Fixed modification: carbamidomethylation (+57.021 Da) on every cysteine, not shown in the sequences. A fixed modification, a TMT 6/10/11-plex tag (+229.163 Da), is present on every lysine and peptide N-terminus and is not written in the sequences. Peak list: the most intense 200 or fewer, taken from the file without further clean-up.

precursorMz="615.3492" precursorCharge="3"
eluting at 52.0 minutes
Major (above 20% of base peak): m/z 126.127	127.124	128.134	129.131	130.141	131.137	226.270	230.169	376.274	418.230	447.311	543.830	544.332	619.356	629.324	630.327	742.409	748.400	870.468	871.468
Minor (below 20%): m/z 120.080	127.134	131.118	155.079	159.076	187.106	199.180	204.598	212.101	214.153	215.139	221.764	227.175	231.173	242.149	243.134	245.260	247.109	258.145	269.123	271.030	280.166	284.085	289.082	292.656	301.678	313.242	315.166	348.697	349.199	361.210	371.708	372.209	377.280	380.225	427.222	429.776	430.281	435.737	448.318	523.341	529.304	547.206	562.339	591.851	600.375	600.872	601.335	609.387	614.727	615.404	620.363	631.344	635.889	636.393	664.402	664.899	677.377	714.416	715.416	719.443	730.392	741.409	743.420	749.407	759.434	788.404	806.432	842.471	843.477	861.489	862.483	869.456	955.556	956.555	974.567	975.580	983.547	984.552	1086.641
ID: MGPNLQLIEGDAK
Match confidence: 0.99
Also possible: none found
Chemical formula: C75[13C]8H140N18[15N]2O24S
Monoisotopic mass: 1843.0279 Da
Mass error: -1.2 ppm
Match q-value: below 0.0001
Measured neutral mass: 1843.026 Da
Order not fixed by the main ion series: P3-N4
Annotation: 126.127 (reporter ion), 127.124 (reporter ion), 127.134 (reporter ion), 128.134 (reporter ion), 129.131 (reporter ion), 130.141 (reporter ion), 131.137 (reporter ion), 155.079 (internal GP), 199.180 (internal LI-CO), 212.101 (internal PN), 214.153 (internal LQ-CO), 215.139 (internal IE-CO), 227.175 (internal LI), 230.169 (intact tag), 231.173 (intact tag isotope), 242.149 (internal LQ), 243.134 (internal IE), 269.123 (internal GPN), 361.210 (b1), 376.274 (y1), 377.280 (y1 isotope), 418.230 (b2), 447.311 (y2), 448.318 (y2 isotope), 562.339 (y3), 601.335 (a4), 619.356 (y4), 620.363 (y4 isotope), 629.324 (b4), 630.327 (b4 isotope), 714.416 (a5), 715.416 (a5 isotope), 730.392 (y5-H2O), 742.409 (b5), 748.400 (y5), 749.407 (y5 isotope), 842.471 (a6), 843.477 (a6 isotope), 861.489 (y6), 870.468 (b6), 871.468 (b6 isotope), 955.556 (a7), 956.555 (a7 isotope), 974.567 (y7), 983.547 (b7), 984.552 (b7 isotope)

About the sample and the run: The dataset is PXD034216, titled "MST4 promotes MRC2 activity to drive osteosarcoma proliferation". The analysed material came from Homo sapiens. Sample details: strain: SaOS-2; material: osteosarcoma cells; tmt mix: MST4 overexpression and empty vector control, three replicates each. The digest was prepared with trypsin. MS instrument: Orbitrap Fusion | fragmentation: HCD.